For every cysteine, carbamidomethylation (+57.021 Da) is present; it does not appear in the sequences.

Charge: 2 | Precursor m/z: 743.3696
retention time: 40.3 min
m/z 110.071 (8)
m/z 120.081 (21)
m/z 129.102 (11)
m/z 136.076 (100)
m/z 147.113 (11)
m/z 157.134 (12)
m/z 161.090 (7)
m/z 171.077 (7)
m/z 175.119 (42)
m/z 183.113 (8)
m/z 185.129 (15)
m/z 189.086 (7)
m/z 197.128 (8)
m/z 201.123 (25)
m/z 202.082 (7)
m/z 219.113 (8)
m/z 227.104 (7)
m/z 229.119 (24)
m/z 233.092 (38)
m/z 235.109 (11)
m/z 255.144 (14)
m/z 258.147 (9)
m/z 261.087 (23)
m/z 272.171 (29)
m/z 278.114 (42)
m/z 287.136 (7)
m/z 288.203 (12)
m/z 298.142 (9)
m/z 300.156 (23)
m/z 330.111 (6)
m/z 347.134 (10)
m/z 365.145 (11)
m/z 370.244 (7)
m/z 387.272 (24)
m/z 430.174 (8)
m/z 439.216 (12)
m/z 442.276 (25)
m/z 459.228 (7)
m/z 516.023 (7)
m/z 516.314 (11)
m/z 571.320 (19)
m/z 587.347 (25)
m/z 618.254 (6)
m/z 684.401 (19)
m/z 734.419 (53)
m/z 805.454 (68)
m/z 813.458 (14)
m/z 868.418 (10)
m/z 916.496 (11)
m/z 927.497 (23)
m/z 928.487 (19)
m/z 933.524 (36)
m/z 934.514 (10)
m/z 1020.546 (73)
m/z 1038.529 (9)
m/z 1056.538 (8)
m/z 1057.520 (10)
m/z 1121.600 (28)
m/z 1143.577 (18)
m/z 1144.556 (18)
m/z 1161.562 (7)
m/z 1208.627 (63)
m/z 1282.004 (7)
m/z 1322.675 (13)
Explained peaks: 175.119 y1 +R, 288.203 y2 +L, 387.272 y3 +V, 516.314 y4 +E, 587.347 y5 +A, 734.419 y6 +F, 805.454 y7 +A, 933.524 y8 +Q, 1020.546 y9 +S, 1121.600 y10 +T, 1208.627 y11 +S, 1322.675 y12 +N, 278.114 b2 +YN, 365.145 b3 +S, 370.244 y3-17, 916.496 y8-17, 261.087 b2-17, 347.134 b3-18, 161.090 ST-28 internal, 171.077 ST-18 internal, 189.086 ST internal, 201.123 EV-28 internal, 202.082 NS internal, 219.113 AF internal, 229.119 EV internal, 287.136 SQA internal, 300.156 AEV internal, 120.081 imm. F, 136.076 imm. Y
Match: YNSTSQAFAEVLR
Probability correct: 99%
Calculated monoisotopic mass: 1484.7260 Da
Error: -0.9 ppm
Intensity explained: 63%
Bonds covered: 12 of 12
Residues the ladder does not order: none

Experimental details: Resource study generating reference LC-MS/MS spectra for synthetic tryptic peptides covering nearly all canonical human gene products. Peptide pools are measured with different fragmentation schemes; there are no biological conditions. Recorded for this sample: run type: standard. Fragmentation by HCD. The sample consists of synthetic peptides.